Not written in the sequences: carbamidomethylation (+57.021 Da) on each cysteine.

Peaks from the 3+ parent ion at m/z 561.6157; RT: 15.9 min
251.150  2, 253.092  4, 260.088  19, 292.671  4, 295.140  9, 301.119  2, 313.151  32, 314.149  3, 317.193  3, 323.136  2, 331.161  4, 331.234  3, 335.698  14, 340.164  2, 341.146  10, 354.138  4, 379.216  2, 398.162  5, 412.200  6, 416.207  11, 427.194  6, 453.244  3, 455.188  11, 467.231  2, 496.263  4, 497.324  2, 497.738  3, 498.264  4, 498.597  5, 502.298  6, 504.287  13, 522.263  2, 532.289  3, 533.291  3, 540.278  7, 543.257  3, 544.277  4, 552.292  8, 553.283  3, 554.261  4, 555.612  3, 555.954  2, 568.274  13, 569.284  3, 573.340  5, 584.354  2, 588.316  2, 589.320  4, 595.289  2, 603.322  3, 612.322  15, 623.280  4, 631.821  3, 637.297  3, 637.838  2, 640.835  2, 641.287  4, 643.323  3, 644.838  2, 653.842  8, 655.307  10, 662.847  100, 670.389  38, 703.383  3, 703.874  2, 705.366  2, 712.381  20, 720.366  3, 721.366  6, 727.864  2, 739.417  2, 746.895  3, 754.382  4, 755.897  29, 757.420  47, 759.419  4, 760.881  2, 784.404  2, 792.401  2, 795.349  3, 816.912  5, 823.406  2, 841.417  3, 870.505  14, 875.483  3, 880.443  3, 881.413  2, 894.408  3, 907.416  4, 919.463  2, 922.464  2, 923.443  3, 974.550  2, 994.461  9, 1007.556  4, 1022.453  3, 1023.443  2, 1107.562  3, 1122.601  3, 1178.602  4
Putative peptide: GDSVTTDHISPAGNIAK
Conf.: high
PTMs: none; Molecular formula: C70H115N21O27; Monoisotopic mass: 1681.8271 Da; Precursor mass error: -1.1 ppm; Explained intensity: 62%; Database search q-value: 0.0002; Taxon: Myxococcus xanthus; Neutral mass: 1681.825 Da; Stretches of unproven order: G1-D2, G13-N14, I15-K17
Peak assignments: 662.85 -> y13^2+, 757.42 -> y8, 670.39 -> y7, 313.15 -> int SPAG, 755.90 -> y15^2+, 712.38 -> y14^2+, 260.09 -> b3, 612.32 -> y12^2+, 335.70 -> y7^2+, 870.51 -> y9, 504.29 -> y10^2+, 455.19 -> int TTDH, 341.15 -> b4-H2O, 653.84 -> y13-H2O^2+, 502.30 -> y5, 573.34 -> y6, 1007.56 -> y10, 253.09 -> int DH, 553.28 -> y11-NH3^2+, 746.90 -> y15-H2O^2+, 703.38 -> y14-H2O^2+, 603.32 -> y12-H2O^2+, 555.61 -> precursor-H2O^3+, 331.23 -> y3, 453.24 -> int PAGNI, 1122.60 -> y11, 340.16 -> int PAGN, 739.42 -> y8-H2O, 251.15 -> int HI, 379.22 -> y8^2+, 703.87 -> y14-NH3^2+

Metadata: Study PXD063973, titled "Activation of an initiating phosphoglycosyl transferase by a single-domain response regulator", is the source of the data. Origin (species): Myxococcus xanthus DK 1622. Sample details: strain: DK1622 background; material: cells. The proteins were cleaved with trypsin. Fragmentation by HCD; spectra measured on Orbitrap Exploris 480.